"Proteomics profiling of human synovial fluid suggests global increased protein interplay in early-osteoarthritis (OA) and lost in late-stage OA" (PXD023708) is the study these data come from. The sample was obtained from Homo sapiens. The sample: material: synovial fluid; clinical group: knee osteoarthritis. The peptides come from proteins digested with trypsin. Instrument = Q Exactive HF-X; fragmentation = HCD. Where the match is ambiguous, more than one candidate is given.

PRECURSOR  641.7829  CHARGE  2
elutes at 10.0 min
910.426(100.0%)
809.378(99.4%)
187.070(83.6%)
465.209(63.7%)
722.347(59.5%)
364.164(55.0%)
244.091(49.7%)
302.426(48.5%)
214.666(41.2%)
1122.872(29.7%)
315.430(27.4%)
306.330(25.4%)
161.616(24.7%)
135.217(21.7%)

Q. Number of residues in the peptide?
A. Residues: 13.

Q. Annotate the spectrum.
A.
y3+	364.164
y4+	465.209
y7+	722.347
y8+	809.378
y9+	910.426
b2+	187.070
b3+	244.091

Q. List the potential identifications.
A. ADGETSGSITC[Carbamidomethyl]GK, 0.99